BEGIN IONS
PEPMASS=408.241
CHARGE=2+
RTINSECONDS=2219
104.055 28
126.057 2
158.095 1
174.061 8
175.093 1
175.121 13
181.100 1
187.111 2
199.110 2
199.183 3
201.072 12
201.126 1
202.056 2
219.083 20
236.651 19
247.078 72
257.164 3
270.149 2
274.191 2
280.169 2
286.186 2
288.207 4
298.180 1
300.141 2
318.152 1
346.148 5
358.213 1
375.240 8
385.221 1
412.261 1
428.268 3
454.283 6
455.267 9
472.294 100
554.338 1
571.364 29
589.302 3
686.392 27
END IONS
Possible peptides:
#1 LIADDIR	90%
Chemical formula: C35H62N10O12 | Explained intensity: 6% | Cleavages seen: 3 of 6 | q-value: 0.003 | Source protein: GntR family transcriptional regulator (gmuR, A0A1D2KFS1) | Position in protein: 6-12 | Species: Brochothrix thermosphacta
Fragment annotation: 175.121 y1, 288.207 y2, 199.183 a2, 589.302 y5, 158.095 y1-NH3, 385.221 y3-H2O

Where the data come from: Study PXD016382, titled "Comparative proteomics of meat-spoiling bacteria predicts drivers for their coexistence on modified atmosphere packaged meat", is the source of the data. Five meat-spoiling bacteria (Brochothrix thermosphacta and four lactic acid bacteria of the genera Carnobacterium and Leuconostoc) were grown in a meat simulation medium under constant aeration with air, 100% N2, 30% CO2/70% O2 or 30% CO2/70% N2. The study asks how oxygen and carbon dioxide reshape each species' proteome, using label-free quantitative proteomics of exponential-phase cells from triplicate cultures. Sample details: material: bacterial cells; medium: meat simulation medium; time: exponential growth phase. Protein digestion was performed with trypsin. Instrument and fragmentation method: Q Exactive HF-X, HCD.